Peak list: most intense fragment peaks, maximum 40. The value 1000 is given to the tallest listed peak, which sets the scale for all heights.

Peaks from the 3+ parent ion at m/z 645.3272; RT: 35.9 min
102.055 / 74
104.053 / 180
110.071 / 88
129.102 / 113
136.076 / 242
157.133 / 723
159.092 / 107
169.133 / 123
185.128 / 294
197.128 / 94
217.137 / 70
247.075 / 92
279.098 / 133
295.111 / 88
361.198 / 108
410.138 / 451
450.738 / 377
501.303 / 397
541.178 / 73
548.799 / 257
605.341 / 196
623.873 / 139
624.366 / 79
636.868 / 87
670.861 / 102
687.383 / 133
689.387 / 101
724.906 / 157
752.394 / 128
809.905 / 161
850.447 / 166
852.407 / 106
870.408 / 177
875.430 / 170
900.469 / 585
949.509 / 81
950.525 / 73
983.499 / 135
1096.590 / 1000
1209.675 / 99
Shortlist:
1. AIMDYMLPVPQKGEWR: almost certain
Modifications: none
Chemical formula: C88H136N22O23S2
Monoisotopic mass: 1932.9590 Da
Precursor error: +0.4 ppm
Matched intensity: 74%
Bond coverage: 8 of 15
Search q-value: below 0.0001
Taxon: Akkermansia muciniphila
Observed mass: 1932.960 Da
Assigned peaks: 102.06 -> Imm-E, 104.05 -> Imm-M, 136.08 -> Imm-Y, 157.13 -> a2, 159.09 -> Imm-W, 169.13 -> PV-CO internal, 185.13 -> b2, 197.13 -> PV internal, 247.08 -> MD internal, 279.10 -> DY internal, 295.11 -> YM internal, 361.20 -> y2, 410.14 -> MDY internal, 450.74 -> y7^2, 541.18 -> MDYM internal, 548.80 -> y9^2, 605.34 -> y10^2, 670.86 -> y11^2, 752.39 -> y12^2, 809.91 -> y13^2, 875.43 -> y14^2, 900.47 -> y7, 1096.59 -> y9, 1209.68 -> y10

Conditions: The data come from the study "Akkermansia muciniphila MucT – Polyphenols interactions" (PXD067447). organism=Akkermansia muciniphila ATCC BAA-835. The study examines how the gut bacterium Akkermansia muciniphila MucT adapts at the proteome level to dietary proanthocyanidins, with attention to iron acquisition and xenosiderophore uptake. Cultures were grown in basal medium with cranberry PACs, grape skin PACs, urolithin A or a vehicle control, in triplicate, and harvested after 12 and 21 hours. Conditions of this sample: strain: MucT (ATCC BAA-835); material: cells; medium: basal medium; treatment: vehicle control; time: 21 h. Enzyme used for proteolysis: trypsin. Measured on Orbitrap Exploris 480 (HCD).